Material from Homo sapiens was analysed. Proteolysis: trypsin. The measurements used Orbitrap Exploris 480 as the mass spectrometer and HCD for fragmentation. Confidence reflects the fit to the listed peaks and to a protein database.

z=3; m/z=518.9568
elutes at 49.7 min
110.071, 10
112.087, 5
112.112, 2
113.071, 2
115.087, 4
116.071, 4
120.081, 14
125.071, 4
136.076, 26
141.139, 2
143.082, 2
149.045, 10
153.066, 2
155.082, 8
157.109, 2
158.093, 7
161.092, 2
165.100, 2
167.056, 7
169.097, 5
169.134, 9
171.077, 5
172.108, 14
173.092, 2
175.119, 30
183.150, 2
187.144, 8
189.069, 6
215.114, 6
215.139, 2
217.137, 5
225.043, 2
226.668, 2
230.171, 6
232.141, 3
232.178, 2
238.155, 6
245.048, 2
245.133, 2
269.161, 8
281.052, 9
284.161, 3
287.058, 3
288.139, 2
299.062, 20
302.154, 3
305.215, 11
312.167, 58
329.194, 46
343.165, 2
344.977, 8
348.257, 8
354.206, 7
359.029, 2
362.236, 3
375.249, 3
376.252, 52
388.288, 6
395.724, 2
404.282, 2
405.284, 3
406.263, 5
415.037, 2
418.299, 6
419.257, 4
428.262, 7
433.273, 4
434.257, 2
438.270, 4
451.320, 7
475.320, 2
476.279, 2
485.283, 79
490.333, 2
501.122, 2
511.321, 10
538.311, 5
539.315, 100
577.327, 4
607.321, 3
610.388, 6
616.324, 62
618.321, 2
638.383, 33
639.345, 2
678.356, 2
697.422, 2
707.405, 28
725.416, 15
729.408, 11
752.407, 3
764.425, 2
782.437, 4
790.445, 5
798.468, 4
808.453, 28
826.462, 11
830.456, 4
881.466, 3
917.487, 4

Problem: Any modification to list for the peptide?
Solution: Yes, as follows: a TMTpro tag on the N-terminus.

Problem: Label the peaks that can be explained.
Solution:
m/z 175.119: y1 +R
m/z 232.141: y2 +G
m/z 329.194: y3 +P
m/z 165.100: y3²⁺
m/z 428.262: y4 +V
m/z 485.283: y5 +G
m/z 616.324: y6 +M
m/z 729.408: y7 +L
m/z 830.456: y8 +T
m/z 917.487: y9 +S
m/z 376.252: b1 +(+304.21)-A
m/z 539.315: b2 +Y
m/z 638.383: b3 +V
m/z 725.416: b4 +S
m/z 826.462: b5 +T
m/z 157.109: y1-H2O
m/z 158.093: y1-NH3
m/z 215.114: y2-NH3
m/z 312.167: y3-NH3
m/z 707.405: b4-H2O
m/z 808.453: b5-H2O
m/z 348.257: a1
m/z 511.321: a2
m/z 610.388: a3
m/z 697.422: a4
m/z 798.468: a5
m/z 155.082: internal PG
m/z 187.144: internal TL-CO
m/z 189.069: internal MG
m/z 215.139: internal TL
m/z 217.137: internal LM-CO
m/z 245.133: internal LM
m/z 288.139: internal MGV
m/z 302.154: internal LMG
m/z 112.087: immonium R-NH3
m/z 136.076: immonium Y
m/z 305.215: whole tag

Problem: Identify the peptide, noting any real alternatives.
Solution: (+304.21)-AYVSTLMGVPGR
Reliability: 0.99

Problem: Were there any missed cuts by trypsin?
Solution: None present.

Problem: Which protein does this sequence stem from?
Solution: Eukaryotic translation initiation factor 3 subunit F (EIF3F, O00303), residues 215 to 226.

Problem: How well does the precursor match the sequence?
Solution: The error is -4.8 ppm relative to the theoretical m/z of 518.9593.